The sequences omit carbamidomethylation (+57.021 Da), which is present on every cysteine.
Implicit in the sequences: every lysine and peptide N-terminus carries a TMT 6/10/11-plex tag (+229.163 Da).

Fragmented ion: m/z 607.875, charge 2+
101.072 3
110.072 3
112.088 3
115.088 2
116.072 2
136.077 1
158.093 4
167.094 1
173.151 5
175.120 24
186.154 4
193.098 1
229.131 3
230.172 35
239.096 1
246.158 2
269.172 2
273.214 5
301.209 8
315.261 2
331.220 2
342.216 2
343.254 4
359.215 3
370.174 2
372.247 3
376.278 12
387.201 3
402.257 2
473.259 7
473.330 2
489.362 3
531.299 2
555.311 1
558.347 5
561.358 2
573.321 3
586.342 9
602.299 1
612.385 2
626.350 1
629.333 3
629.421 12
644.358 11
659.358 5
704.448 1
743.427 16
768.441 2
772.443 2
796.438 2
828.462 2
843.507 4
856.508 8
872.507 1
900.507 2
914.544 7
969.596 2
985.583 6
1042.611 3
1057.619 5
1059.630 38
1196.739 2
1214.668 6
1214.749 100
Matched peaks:
m/z 175.120: y1 +R
m/z 246.158: y2 +A
m/z 843.507: y9
m/z 914.544: y10 +A
m/z 301.209: b1 +A
m/z 372.247: b2 +A
m/z 573.321: b5 +GGS
m/z 644.358: b6 +A
m/z 743.427: b7 +V
m/z 856.508: b8 +L
m/z 969.596: b9 +L
m/z 158.093: y1-NH3
m/z 229.131: y2-NH3
m/z 342.216: y3-NH3
m/z 555.311: b5-H2O
m/z 626.350: b6-H2O
m/z 273.214: a1
m/z 1214.749: p
m/z 112.088: immonium R-NH3
m/z 230.172: intact tag
Best candidate: AAGGSAVLLAR
Confidence: 0.99
Modifications: only the fixed ones | Monoisotopic mass: 1213.7346 Da | Explained intensity: 57% | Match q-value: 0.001 | Taxon: Cupriavidus necator | Precursor neutral mass: 1213.735 Da

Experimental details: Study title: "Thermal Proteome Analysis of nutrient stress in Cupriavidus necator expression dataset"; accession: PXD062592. Sample origin: Cupriavidus necator H16. The protein sample was treated with trypsin for digestion. The mass spectrometer used for acquisition was Q Exactive. Peaks come from MaxQuant's processed lists, in which most multiply charged fragments are given as 1+.